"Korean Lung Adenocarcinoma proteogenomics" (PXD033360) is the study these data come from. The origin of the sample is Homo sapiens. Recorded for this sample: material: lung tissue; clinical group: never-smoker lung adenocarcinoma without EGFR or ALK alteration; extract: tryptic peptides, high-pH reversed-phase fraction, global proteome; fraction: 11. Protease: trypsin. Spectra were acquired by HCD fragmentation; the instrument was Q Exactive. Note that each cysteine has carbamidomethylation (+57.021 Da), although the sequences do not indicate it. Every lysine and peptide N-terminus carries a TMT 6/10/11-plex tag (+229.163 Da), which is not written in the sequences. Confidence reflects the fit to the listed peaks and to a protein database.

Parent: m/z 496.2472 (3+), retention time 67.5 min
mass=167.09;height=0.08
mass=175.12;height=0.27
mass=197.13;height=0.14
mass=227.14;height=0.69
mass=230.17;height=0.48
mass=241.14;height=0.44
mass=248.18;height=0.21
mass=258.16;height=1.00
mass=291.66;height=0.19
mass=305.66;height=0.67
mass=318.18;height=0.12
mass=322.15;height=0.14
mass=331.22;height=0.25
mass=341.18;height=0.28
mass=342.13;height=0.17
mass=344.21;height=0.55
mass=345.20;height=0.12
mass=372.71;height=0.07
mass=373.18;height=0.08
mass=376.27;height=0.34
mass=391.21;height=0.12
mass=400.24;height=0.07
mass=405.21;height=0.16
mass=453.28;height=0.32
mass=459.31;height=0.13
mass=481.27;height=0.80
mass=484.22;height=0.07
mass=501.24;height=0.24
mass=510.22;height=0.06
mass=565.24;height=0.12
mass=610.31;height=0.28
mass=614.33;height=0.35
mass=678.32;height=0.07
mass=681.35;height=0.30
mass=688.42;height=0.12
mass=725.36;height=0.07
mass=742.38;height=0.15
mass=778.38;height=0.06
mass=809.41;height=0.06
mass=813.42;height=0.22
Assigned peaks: 175.12 y_1 +R, 322.15 y_2 +M[Oxidation], 565.24 y_4 +QD, 678.32 y_5 +I, 344.21 b_1 +N, 481.27 b_2 +H, 241.14 b_2 2+, 610.31 b_3 +E, 305.66 b_3 2+, 681.35 b_4 +A, 341.18 b_4 2+, 809.41 b_5 +Q, 405.21 b_5 2+, 258.16 y_2-CH4SO, 373.18 y_3-CH4SO, 501.24 y_4-CH4SO, 614.33 y_5-CH4SO, 742.38 y_6-CH4SO, 813.42 y_7-CH4SO, 453.28 a_2, 230.17 intact tag
Assignment: NHEAQIQDM[Oxidation]R, 0.99
Theoretical neutral mass: 1485.7197 Da; Precursor error: +0.0 ppm; Backbone bonds with an ion: 8 of 9; Species: Homo sapiens; Neutral mass: 1485.720 Da; Stretches of unproven order: Q7-D8